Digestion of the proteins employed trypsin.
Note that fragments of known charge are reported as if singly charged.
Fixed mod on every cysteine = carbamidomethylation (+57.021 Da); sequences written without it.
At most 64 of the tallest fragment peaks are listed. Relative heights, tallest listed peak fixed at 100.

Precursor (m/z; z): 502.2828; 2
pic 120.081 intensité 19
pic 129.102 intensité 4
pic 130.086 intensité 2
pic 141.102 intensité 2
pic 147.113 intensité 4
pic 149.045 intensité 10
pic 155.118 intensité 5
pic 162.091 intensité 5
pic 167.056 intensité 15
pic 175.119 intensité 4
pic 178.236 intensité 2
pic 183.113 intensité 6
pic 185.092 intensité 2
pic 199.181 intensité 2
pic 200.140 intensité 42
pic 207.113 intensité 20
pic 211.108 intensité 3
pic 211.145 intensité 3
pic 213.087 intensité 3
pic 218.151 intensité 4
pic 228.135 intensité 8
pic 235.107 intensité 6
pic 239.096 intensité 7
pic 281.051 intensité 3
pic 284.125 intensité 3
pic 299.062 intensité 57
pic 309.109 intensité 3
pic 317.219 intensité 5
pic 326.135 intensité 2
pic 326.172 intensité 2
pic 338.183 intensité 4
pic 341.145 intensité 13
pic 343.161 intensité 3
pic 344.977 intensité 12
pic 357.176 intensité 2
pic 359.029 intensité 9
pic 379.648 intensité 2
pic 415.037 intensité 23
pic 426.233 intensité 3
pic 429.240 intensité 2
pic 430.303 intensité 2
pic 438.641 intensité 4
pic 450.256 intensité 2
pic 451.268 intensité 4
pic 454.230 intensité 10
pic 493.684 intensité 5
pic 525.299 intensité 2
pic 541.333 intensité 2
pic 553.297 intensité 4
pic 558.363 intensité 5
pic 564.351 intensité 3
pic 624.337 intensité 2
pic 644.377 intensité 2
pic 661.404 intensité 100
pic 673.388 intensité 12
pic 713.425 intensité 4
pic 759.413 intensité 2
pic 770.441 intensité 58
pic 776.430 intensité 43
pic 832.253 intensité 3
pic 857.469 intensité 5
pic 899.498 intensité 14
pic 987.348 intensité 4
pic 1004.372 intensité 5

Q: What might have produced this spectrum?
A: NIDPLIYR
Chance of being right: 0.99

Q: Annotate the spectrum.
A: [(661.404, "y5"), (776.430, "y6"), (200.140, "a2"), (228.135, "b2"), (553.297, "b5"), (451.268, "y3"), (175.119, "y1"), (338.183, "y2"), (343.161, "b3"), (564.351, "y4"), (211.108, "b2-NH3"), (326.135, "b3-NH3"), (525.299, "a5"), (326.172, "internal IDP"), (644.377, "y5-NH3")]

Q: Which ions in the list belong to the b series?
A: b2, b3 and b5.

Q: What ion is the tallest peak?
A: It is y5 at m/z 661.404: the last 5 residues (PLIYR), charge 1+.